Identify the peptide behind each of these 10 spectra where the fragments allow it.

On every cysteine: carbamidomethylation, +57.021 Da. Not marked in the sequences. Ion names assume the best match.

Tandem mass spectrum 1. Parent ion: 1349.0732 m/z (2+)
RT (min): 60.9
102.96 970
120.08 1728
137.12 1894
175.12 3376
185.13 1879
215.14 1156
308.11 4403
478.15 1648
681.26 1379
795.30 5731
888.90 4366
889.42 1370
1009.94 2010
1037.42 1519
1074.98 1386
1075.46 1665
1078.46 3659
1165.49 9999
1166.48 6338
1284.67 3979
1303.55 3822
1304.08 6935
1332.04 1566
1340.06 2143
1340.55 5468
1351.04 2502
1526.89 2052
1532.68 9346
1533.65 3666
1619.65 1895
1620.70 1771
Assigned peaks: 175.12 = y1 | 681.26 = y4 | 795.30 = y5 | 1037.42 = y7 | 1165.49 = y8 | 1009.94 = y15 2+ | 308.11 = b2 | 1078.46 = b8 | 1532.68 = b12 | 478.15 = y3-NH3 | 1340.06 = precursor-H2O 2+ | 1340.55 = precursor-NH3 2+ | 120.08 = imm(F)
Interpretation: FCLEENERPLEDQLENWCCR
Probability: 90%
Could also be: none close
Mods: only the fixed ones
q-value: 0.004
From protein: Histone-lysine N-methyltransferase 2A (KMT2A, Q03164)
Organism: Homo sapiens
Residues whose order the peaks leave open: F1-C2, L3-E5, N6-R8, P9-D12, L14-E15, W17-C19

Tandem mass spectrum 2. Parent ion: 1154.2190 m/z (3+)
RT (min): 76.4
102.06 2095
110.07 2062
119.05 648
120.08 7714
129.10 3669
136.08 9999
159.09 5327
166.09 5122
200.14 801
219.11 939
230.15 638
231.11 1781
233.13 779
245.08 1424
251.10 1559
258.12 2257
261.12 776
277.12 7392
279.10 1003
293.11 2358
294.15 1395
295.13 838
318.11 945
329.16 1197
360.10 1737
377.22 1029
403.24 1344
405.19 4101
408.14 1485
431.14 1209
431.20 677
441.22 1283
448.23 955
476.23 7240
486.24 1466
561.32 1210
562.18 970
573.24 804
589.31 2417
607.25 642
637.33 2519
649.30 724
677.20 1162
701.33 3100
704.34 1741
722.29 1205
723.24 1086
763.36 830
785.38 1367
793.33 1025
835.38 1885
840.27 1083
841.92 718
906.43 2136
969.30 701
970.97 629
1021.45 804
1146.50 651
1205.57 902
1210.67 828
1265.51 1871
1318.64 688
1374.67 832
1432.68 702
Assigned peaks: 294.15 = y2 | 441.22 = y3 | 701.33 = y5 | 1146.50 = y9 | 200.14 = b2 | 763.36 = b7 | 1205.57 = b11 | 1318.64 = b12 | 1432.68 = b13 | 785.38 = b14 2+ | 841.92 = b15 2+ | 129.10 = y1-H2O | 230.15 = y2-CH4SO | 277.12 = y2-NH3 | 377.22 = y3-CH4SO | 637.33 = y5-CH4SO | 102.06 = imm(E) | 110.07 = imm(H) | 120.08 = imm(F) | 136.08 = imm(Y)
Interpretation: KASFEEASNQLINHIEQFLDTNETPYFM[Oxidation]K
Probability: 90%
Could also be: none close
Mods: oxidation on M28
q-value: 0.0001
From protein: X-ray repair cross-complementing protein 5 (XRCC5, P13010)
Organism: Homo sapiens
Residues whose order the peaks leave open: K1-A2, S3-A7, S8-L11, E16-D20, T21-T24, P25-Y26, M28-K29

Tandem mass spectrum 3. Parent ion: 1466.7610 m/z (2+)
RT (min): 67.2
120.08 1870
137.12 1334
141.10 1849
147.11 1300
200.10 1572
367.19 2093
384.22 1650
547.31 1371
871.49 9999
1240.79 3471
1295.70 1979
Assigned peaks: 147.11 = y1 | 547.31 = y5 | 871.49 = y8 | 1295.70 = y12 | 200.10 = b2 | 384.22 = b4 | 367.19 = b4-NH3
Interpretation: QAALLGNEDTAVEEPVPEVVPVQVETAK
Probability: 60%
Could also be: none close

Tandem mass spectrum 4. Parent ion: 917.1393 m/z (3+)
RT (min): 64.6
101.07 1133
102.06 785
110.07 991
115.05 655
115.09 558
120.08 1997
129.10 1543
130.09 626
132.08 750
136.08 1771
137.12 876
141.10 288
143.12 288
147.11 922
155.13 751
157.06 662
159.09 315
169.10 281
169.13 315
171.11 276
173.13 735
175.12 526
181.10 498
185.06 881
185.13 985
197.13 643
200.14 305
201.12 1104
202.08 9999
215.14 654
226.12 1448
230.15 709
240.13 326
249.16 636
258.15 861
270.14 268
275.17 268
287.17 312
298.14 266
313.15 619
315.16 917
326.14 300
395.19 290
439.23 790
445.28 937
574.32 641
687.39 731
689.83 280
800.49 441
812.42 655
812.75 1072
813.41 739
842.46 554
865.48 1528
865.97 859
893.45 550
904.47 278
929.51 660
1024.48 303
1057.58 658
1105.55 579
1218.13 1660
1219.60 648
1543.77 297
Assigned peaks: 147.11 = y1 | 275.17 = y2 | 445.28 = y4 | 574.32 = y5 | 800.49 = y7 | 1057.58 = y9 | 904.47 = y15 2+ | 1105.55 = y19 2+ | 1218.13 = y21 2+ | 812.42 = y21 3+ | 202.08 = b2 | 315.16 = b3 | 129.10 = y1-H2O | 130.09 = y1-NH3 | 258.15 = y2-NH3 | 185.06 = b2-NH3 | 298.14 = b3-NH3 | 395.19 = b4-NH3 | 287.17 = a3 | 313.15 = internal PQS | 101.07 = imm(Q) | 102.06 = imm(E) | 110.07 = imm(H) | 812.75 = y21 3+ isotope
Interpretation: SNIPQSEVSHKEDQIQEILEGLQK
Probability: 90%
Could also be: none close
Mods: none
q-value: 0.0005
From protein: Zinc finger protein 292 (ZNF292, O60281)
Organism: Homo sapiens
Residues whose order the peaks leave open: S1-N2, P4-Q5, S6-S9, H10-I15, Q16-E17, G21-L22

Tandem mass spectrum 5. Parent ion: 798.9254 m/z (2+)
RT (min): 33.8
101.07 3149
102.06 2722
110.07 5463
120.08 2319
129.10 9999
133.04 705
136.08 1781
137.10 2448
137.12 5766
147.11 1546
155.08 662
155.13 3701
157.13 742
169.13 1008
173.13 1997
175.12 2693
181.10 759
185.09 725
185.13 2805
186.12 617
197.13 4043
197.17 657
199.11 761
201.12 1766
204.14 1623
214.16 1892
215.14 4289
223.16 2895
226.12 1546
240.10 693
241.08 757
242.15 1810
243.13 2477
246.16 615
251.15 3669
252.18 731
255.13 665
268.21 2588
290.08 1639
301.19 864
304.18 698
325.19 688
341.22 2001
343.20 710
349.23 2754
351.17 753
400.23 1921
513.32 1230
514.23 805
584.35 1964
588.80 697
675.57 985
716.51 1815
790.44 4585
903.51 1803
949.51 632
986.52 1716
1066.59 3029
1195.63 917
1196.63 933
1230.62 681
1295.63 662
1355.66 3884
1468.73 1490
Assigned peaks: 175.12 = y1 | 246.16 = y2 | 790.44 = y7 | 903.51 = y8 | 1066.59 = y9 | 1195.63 = y10 | 1355.66 = y11 | 1468.73 = y12 | 514.23 = b4-NH3 | 101.07 = imm(Q) | 102.06 = imm(E) | 133.04 = imm(C(cam)) | 136.08 = imm(Y) | 1196.63 = y10 isotope
Interpretation: KLCEYITQTTLAR
Probability: 99%
Could also be: none close
Mods: only the fixed ones
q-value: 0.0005
From protein: E3 ubiquitin-protein ligase MSL2 (MSL2, Q9HCI7)
Organism: Homo sapiens
Residues whose order the peaks leave open: T7-L11

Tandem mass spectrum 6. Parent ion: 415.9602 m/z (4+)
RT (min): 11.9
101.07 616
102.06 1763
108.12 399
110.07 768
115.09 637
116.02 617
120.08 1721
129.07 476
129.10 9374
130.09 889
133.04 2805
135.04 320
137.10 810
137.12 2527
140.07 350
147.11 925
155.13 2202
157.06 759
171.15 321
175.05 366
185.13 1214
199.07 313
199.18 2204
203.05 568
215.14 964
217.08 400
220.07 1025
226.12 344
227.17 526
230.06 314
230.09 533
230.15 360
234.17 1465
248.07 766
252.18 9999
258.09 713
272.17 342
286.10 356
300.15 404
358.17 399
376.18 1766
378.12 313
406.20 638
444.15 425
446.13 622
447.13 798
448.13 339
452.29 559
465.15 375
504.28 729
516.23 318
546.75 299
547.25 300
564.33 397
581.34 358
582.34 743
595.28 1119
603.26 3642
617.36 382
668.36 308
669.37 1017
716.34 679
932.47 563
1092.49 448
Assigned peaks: 147.11 = y1 | 376.18 = y4 | 504.28 = y5 | 617.36 = y6 | 932.47 = y9 | 1092.49 = y10 | 546.75 = y10 2+ | 595.28 = y11 2+ | 129.10 = y1-H2O | 130.09 = y1-NH3 | 358.17 = y4-H2O | 215.14 = a2 | 102.06 = imm(E) | 133.04 = imm(C(cam)) | 547.25 = y10 2+ isotope
Interpretation: IETKPCGEELKGGDK
Probability: 90%
Could also be: none close
Mods: only the fixed ones
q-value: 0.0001
From protein: RNA 3'-terminal phosphate cyclase-like protein (RCL1, Q9Y2P8)
Organism: Homo sapiens
Residues whose order the peaks leave open: I1-K4, G7-E9, G12-D14

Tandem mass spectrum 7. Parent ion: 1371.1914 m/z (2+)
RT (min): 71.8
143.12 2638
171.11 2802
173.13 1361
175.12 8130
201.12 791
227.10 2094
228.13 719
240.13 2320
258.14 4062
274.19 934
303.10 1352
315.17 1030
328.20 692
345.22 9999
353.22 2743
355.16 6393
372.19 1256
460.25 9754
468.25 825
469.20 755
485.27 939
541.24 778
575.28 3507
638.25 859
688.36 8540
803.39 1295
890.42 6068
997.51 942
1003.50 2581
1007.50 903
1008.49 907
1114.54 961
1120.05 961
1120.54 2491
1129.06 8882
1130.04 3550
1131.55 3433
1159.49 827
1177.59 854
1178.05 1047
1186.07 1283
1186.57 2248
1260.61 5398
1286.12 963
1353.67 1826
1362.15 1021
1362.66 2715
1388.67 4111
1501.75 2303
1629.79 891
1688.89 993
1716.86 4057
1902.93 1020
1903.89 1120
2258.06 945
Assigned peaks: 175.12 = y1 | 274.19 = y2 | 345.22 = y3 | 460.25 = y4 | 575.28 = y5 | 688.36 = y6 | 803.39 = y7 | 890.42 = y8 | 1003.50 = y9 | 1131.55 = y10 | 1260.61 = y11 | 1388.67 = y12 | 1716.86 = y15 | 1902.93 = y16 | 1129.06 = y19 2+ | 1186.07 = y20 2+ | 1286.12 = y22 2+ | 171.11 = b2 | 258.14 = b3 | 485.27 = b5 | 1353.67 = b12 | 328.20 = y3-NH3 | 1114.54 = y10-NH3 | 1120.05 = y19-H2O 2+ | 1120.54 = y19-NH3 2+ | 1177.59 = y20-NH3 2+ | 240.13 = b3-H2O | 353.22 = b4-H2O | 468.25 = b5-NH3 | 1007.50 = b9-H2O | 1008.49 = b9-NH3 | 143.12 = a2 | 1362.66 = precursor-NH3 2+ | 173.13 = internal IS-CO | 201.12 = internal IS | 227.10 = internal PE | 228.13 = internal LN | 315.17 = internal SLN | 355.16 = internal PEQ | 469.20 = internal NPEQ | 1186.57 = y20 2+ isotope
Interpretation: GISLNPEQWSQLKEQISDIDDAVR
Probability: 99%
Could also be: none close
Mods: none
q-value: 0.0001
From protein: Activated RNA polymerase II transcriptional coactivator p15 (SUB1, P53999)
Organism: Homo sapiens
Residues whose order the peaks leave open: G1-I2, P6-Q8, S10-L12

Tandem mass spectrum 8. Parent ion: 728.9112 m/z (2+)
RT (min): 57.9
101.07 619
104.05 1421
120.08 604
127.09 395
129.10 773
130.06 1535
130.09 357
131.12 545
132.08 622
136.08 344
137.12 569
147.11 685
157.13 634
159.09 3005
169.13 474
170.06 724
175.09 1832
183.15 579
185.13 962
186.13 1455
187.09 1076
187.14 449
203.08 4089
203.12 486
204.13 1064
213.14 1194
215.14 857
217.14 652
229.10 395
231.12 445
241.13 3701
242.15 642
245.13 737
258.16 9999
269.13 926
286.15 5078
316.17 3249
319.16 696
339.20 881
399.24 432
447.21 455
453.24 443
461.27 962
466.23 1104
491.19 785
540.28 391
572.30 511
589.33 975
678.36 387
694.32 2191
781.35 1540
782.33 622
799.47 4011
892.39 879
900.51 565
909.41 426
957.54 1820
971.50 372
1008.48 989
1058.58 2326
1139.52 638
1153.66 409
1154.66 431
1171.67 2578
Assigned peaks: 147.11 = y1 | 461.27 = y4 | 589.33 = y5 | 799.47 = y7 | 900.51 = y8 | 957.54 = y9 | 1058.58 = y10 | 1171.67 = y11 | 286.15 = b2 | 399.24 = b3 | 129.10 = y1-H2O | 130.09 = y1-NH3 | 572.30 = y5-NH3 | 1153.66 = y11-H2O | 258.16 = a2 | 187.14 = internal LT-CO | 215.14 = internal LT | 242.15 = internal IQ | 339.20 = internal PIQ | 453.24 = internal PIQN | 540.28 = internal PIQNS | 101.07 = imm(Q) | 159.09 = imm(W) | 1154.66 = y11-H2O isotope
Interpretation: WVLTGTPIQNSLK
Probability: 99%
Could also be: none close
Mods: none
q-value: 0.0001
From protein: Helicase-like transcription factor (HLTF, Q14527)
Organism: Homo sapiens
Residues whose order the peaks leave open: W1-V2, P7-I8, N10-L12

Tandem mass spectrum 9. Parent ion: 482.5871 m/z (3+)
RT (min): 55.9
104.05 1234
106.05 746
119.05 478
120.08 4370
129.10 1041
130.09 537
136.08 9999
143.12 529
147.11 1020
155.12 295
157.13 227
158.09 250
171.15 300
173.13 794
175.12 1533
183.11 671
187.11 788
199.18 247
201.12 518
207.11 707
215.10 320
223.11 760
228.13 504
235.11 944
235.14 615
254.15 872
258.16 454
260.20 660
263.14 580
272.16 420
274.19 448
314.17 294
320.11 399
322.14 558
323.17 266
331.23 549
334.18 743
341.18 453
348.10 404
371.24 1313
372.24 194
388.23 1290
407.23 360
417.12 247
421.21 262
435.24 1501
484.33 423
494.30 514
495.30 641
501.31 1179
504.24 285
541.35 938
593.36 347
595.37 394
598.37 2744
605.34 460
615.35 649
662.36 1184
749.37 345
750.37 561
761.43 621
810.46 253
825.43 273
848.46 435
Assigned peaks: 175.12 = y1 | 435.24 = y3 | 605.34 = y5 | 662.36 = y6 | 825.43 = y7 | 201.12 = b2 | 272.16 = b3 | 158.09 = y1-NH3 | 258.16 = y2-CH4SO | 371.24 = y3-CH4SO | 541.35 = y5-CH4SO | 598.37 = y6-CH4SO | 323.17 = y6-NH3 2+ | 761.43 = y7-CH4SO | 848.46 = y8-CH4SO | 183.11 = b2-H2O | 254.15 = b3-H2O | 173.13 = a2 | 228.13 = internal GGL | 334.18 = internal AYV | 421.21 = internal SAYV | 104.05 = imm(M) | 136.08 = imm(Y)
Interpretation: LSAYVSYGGLLM[Oxidation]R
Probability: 99%
Could also be: none close
Mods: oxidation on M12
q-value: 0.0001
From protein: DNA-directed RNA polymerases I, II, and III subunit RPABC3 (POLR2H, P52434)
Organism: Homo sapiens
Residues whose order the peaks leave open: L1-S2, Y4-S6, G9-L10, L11-M12

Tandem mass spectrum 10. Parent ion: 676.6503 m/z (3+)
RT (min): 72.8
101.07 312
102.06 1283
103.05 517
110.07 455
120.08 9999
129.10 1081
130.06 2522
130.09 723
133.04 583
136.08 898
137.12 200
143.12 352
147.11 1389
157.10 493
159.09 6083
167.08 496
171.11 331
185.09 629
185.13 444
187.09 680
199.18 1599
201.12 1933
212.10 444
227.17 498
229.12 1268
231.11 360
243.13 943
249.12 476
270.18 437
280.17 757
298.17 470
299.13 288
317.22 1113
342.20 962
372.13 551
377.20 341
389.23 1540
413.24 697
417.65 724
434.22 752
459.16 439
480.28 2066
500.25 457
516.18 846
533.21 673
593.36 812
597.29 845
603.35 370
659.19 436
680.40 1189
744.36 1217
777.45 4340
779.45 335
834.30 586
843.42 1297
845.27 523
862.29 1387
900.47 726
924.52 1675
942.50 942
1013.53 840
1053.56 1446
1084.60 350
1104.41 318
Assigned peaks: 147.11 = y1 | 317.22 = y3 | 480.28 = y4 | 593.36 = y5 | 680.40 = y6 | 777.45 = y7 | 389.23 = y7 2+ | 924.52 = y8 | 1053.56 = y9 | 372.13 = b3 | 459.16 = b4 | 516.18 = b5 | 862.29 = b7 | 1104.41 = b9 | 129.10 = y1-H2O | 130.09 = y1-NH3 | 659.19 = b6-NH3 | 845.27 = b7-NH3 | 133.04 = a1 | 834.30 = a7 | 143.12 = internal GL-CO | 157.10 = internal PS-CO | 167.08 = internal PS-H2O | 171.11 = internal GL | 185.09 = internal PS | 201.12 = internal SI | 212.10 = internal PN | 243.13 = internal LE | 280.17 = internal PSI-H2O | 298.17 = internal PSI | 299.13 = internal PNS | 102.06 = imm(E) | 120.08 = imm(F) | 136.08 = imm(Y) | 159.09 = imm(W)
Interpretation: CPNSGCWLEFPSIYGLK
Probability: 99%
Could also be: none close
Mods: only the fixed ones
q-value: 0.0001
From protein: Zinc finger protein 512B (ZNF512B, Q96KM6)
Organism: Homo sapiens
Residues whose order the peaks leave open: C1-N3, C6-W7, G15-L16

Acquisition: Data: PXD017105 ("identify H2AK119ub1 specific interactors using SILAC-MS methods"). Sampled organism(s): Homo sapiens. The digestion used trypsin. MS2 spectra: HCD, acquired on Q Exactive.